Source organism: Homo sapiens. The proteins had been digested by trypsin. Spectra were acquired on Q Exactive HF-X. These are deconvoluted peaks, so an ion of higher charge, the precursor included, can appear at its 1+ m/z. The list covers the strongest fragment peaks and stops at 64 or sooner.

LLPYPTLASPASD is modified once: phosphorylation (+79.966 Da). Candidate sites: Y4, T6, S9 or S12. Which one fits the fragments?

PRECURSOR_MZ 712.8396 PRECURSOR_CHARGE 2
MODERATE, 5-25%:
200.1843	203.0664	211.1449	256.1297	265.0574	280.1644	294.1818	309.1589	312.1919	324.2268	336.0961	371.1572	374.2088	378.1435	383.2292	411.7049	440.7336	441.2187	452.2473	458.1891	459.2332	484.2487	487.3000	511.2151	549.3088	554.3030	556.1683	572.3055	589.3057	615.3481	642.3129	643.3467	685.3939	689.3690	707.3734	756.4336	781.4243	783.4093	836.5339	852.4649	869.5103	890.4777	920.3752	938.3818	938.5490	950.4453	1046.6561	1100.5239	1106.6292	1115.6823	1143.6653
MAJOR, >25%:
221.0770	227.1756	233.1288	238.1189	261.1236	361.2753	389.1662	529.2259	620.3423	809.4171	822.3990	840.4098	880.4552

Putting the modification on S9 matches y5 at 556.1683, b6 at 685.3939 and b8 at 869.5103; putting it on T6 does not. Compatible with y2 at 221.0770 and y4 at 389.1662: S9. Not compatible: S12. What is seen for y5 at 556.1683, b6 at 685.3939 and y9 at 938.3818 fits S9 and does not fit Y4. Result: site S9, LLPYPTLAS(ph)PASD.

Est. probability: 99%
Assigned peaks: 203.0664 (y2-18), 221.0770 (y2), 227.1756 (b2), 238.1189 (int. PAS-18), 256.1297 (int. PAS), 294.1818 (int. PTL-18), 312.1919 (int. PTL), 324.2268 (b3), 336.0961 (int. AS(ph)P), 371.1572 (y4-18), 374.2088 (int. LPY), 383.2292 (int. PTLA), 389.1662 (y4), 458.1891 (y5-98), 487.3000 (b4), 529.2259 (y6-98), 556.1683 (y5), 572.3055 (int. PYPTL), 642.3129 (y7-98), 643.3467 (int. PYPTLA), 685.3939 (b6), 840.4098 (y9-98), 869.5103 (b8), 920.3752 (y9-18), 938.3818 (y9), 938.5490 (b9-98), 1100.5239 (y11-98), 1106.6292 (b11-98)